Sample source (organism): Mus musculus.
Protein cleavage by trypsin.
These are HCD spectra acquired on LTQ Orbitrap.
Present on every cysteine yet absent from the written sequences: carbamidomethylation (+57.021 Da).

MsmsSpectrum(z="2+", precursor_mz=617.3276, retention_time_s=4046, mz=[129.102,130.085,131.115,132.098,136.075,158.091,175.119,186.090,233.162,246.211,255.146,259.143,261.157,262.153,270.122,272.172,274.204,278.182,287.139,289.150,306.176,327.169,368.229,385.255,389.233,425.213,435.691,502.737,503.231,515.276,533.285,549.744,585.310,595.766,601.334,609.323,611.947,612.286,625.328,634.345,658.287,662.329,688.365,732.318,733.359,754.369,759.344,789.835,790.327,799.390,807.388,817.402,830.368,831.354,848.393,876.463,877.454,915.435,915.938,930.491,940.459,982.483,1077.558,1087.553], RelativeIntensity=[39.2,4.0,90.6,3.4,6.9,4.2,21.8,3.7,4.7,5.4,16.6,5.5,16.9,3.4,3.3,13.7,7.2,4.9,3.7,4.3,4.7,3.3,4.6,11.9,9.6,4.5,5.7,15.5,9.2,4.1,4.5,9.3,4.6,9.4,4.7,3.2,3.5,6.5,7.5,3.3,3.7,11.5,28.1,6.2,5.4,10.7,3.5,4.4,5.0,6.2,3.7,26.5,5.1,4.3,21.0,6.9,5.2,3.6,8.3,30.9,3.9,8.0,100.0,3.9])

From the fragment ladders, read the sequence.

The neutral mass of the precursor (m/z 617.3276, 2+) is 1232.641 Da.

y ions in order from the C-terminus, measured from water plus a proton (19.018):
y1 175.119: +156.101 = R
y2 272.172: +97.053 = P
y3 385.255: +113.083 = L/I
y5 601.334: +216.079 = a gap consistent with D + T, or E + S
y6 688.365: +87.031 = S
y7 817.402: +129.037 = E
y8 930.491: +113.089 = L/I
y9 1077.558: +147.067 = F
From the last y ion to the whole peptide (MH+): 156.09 = a gap consistent with R, or G + V

Partial sequence: (156.09 Da)FLES(216.079 Da)LPR. L stands for leucine or isoleucine, which have the same mass.

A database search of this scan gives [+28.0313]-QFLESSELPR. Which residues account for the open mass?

[+28.0313]-Q accounts for the 156.09 gap (calc. 156.090).
SE accounts for the 216.079 gap (calc. 216.075).
Peptide mass: 1232.640 Da (calculated).

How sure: 90%
Matched peaks: 129.102 (a1), 158.091 (y1-NH3), 175.119 (y1), 255.146 (y2-NH3), 272.172 (y2), 287.139 (b2-NH3), 368.229 (y3-NH3), 385.255 (y3), 601.334 (y5), 688.365 (y6), 799.390 (y7-H2O), 817.402 (y7), 930.491 (y8), 1077.558 (y9)